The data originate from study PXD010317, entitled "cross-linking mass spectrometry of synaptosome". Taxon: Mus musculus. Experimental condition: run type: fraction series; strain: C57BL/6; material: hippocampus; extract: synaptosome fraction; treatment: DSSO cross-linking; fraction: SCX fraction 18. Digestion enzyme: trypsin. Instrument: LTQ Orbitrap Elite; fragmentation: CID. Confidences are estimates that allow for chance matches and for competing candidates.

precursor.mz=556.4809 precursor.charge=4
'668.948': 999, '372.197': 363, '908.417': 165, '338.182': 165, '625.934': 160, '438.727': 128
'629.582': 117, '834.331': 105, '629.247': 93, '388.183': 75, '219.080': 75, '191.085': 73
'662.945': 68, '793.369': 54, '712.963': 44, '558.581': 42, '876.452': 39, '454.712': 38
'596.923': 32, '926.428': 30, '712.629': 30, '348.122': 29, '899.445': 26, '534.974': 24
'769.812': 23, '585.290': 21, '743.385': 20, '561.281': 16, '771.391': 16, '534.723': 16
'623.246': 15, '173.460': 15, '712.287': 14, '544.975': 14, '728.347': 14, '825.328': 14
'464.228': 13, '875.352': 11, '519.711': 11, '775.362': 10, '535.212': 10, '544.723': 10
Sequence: SMESN[Deamidated]GRPSTHYYGDSDYR
Reliability: 85%
Other candidates: anything else, probability 15%
Modifications: deamidation on N5; Formula: C92H131N27O36S; Calculated monoisotopic mass: 2221.8971 Da; Intensity explained: 60%; Species: Mus musculus; Stretches of unproven order: G6-H11, G14-D17, Y18-R19
Explained peaks: 338.182 y2; 712.287 y6; 875.352 y7; 519.711 y8^2; 558.581 y14^3; 596.923 y15^3; 625.934 y16^3; 668.948 y17^3; 712.629 y18^3; 534.723 y18^4; 219.080 b2; 348.122 b3; 629.247 b17^3; 191.085 a2; 534.974 y18^4 M+1; 629.582 b17^3 M+1; 712.963 y18^3 M+1